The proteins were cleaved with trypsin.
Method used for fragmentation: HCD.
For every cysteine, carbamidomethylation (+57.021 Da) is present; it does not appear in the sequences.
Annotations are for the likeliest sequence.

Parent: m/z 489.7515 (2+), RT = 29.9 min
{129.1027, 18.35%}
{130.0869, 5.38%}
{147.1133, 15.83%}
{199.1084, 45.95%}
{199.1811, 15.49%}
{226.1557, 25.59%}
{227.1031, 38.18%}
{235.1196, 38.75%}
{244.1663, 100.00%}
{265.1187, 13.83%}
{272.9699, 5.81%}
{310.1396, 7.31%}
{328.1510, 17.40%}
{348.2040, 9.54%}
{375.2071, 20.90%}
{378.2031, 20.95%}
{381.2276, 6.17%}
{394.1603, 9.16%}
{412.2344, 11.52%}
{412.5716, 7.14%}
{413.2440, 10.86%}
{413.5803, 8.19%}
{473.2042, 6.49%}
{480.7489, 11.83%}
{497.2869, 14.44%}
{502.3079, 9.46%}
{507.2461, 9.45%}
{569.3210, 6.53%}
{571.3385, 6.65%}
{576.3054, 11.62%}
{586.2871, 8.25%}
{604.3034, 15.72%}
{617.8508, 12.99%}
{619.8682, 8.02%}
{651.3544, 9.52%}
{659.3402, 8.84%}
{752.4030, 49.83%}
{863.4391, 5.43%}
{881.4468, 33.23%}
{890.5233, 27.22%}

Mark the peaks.
y1-H2O 129.10, y1-NH3 130.09, y1 147.11, a2 199.11, y2-H2O 226.16, b2 227.10, y2 244.17, int. TY 265.12, b3-H2O 310.14, b3 328.15, y3 375.21, int. TYL 378.20, int. ETY 394.16, b4-H2O 473.20, p-H2O^2 480.75, int. ETYL 507.25, a5 576.31, b5-H2O 586.29, b5 604.30, y5 651.35, y6 752.40, y7-H2O 863.44, y7 881.45

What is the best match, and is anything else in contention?
PETYLMPK
Estimated confidence: very high
Alternatives: none close

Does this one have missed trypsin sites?
Count: 0.

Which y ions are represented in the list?
y1, y2, y3, y5, y6 and y7.